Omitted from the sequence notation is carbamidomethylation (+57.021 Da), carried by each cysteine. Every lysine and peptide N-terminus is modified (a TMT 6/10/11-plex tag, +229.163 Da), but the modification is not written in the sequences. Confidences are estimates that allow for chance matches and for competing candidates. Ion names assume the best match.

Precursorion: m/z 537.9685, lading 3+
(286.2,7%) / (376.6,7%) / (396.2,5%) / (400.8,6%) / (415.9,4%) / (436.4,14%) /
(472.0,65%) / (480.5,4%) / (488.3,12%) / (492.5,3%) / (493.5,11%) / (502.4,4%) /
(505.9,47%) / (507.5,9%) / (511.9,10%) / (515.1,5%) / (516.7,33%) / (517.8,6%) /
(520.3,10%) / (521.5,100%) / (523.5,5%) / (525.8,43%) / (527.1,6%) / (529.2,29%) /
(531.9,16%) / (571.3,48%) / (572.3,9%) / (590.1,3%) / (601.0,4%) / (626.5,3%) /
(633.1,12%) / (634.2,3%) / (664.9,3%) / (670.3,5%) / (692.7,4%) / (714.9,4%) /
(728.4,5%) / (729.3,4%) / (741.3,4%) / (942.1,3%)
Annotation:
| m/z | ion |
|---|---|
| 571.3 | y(5) |
| 286.2 | y(5)(2+) |
| 670.3 | y(6) |
| 741.3 | y(7) |
| 436.4 | b(6)(2+) |
| 472.0 | b(7)(2+) |
| 521.5 | b(8)(2+) |
| 531.9 | prec-18(3+) |
Peptide: ELQEAAAVPTTPR 90%
Elemental formula: C67[13C]4H119N18[15N]O23; Calculated monoisotopic mass: 1610.8831 Da; Intensity explained: 45%; Bonds covered: 3 of 12; From protein: Msx2-interacting protein (SPEN, Q96T58); Protein positions: 1937-1949; Species: Homo sapiens; Observed mass: 1610.884 Da; Order not shown by the fragments: E1-A6, P9-R13

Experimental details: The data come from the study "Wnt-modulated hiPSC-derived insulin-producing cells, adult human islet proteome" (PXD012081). The origin of the sample is Homo sapiens. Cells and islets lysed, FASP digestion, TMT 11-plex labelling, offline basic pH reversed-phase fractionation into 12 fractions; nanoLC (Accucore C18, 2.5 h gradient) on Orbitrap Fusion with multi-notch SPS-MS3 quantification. Digestion: trypsin. These are CID spectra acquired on Orbitrap Fusion. Fragment masses are of low resolution, good to about 0.5 m/z.